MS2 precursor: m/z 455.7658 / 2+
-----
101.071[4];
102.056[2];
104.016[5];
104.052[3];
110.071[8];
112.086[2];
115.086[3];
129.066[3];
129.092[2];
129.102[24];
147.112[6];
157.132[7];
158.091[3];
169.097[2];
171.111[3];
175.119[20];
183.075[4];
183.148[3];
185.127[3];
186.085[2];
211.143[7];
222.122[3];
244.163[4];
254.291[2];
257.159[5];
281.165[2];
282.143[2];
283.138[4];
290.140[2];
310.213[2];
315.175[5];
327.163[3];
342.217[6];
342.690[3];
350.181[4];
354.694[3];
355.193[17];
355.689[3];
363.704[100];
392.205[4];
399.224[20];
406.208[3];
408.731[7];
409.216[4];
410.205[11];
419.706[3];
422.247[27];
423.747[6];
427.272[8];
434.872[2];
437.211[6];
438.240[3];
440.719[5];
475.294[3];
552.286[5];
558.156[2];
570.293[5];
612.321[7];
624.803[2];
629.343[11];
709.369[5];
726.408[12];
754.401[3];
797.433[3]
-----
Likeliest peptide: IAPPSNRR [very likely, 85%]
PTMs: none | Chemical formula: C38H67N15O11 | Monoisotopic mass: 909.5144 Da | Precursor mass error: +2.9 ppm | Explained intensity: 50% | Cleavages seen: 4 of 7 | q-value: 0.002 | Species: Akkermansia muciniphila | Precursor neutral mass: 909.517 Da
Peaks accounted for:
-----
101.071[4] [?];
102.056[2] [?];
104.016[5] [?];
104.052[3] [?];
110.071[8] [?];
112.086[2] [R-NH3 immonium];
115.086[3] [?];
129.066[3] [?];
129.092[2] [?];
129.102[24] [?];
147.112[6] [?];
157.132[7] [a2];
158.091[3] [y1-NH3];
169.097[2] [int(AP)];
171.111[3] [?];
175.119[20] [y1];
183.075[4] [?];
183.148[3] [?];
185.127[3] [b2];
186.085[2] [?];
211.143[7] [?];
222.122[3] [?];
244.163[4] [?];
254.291[2] [?];
257.159[5] [?];
281.165[2] [?];
282.143[2] [int(PPS)];
283.138[4] [?];
290.140[2] [?];
310.213[2] [?];
315.175[5] [y5(2+)];
327.163[3] [?];
342.217[6] [?];
342.690[3] [?];
350.181[4] [?];
354.694[3] [y6-H2O(2+)];
355.193[17] [y6-NH3(2+)];
355.689[3] [?];
363.704[100] [y6(2+)];
392.205[4] [?];
399.224[20] [y7(2+)];
406.208[3] [?];
408.731[7] [?];
409.216[4] [?];
410.205[11] [?];
419.706[3] [?];
422.247[27] [?];
423.747[6] [?];
427.272[8] [?];
434.872[2] [?];
437.211[6] [?];
438.240[3] [?];
440.719[5] [?];
475.294[3] [?];
552.286[5] [int(PPSNR)];
558.156[2] [?];
570.293[5] [?];
612.321[7] [y5-NH3];
624.803[2] [?];
629.343[11] [y5];
709.369[5] [y6-NH3];
726.408[12] [y6];
754.401[3] [?];
797.433[3] [y7]
-----

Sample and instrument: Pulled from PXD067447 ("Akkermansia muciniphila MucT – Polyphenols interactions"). The sample comes from Akkermansia muciniphila ATCC BAA-835. The sample was digested using trypsin. MS2 spectra: HCD, acquired on Orbitrap Exploris 480.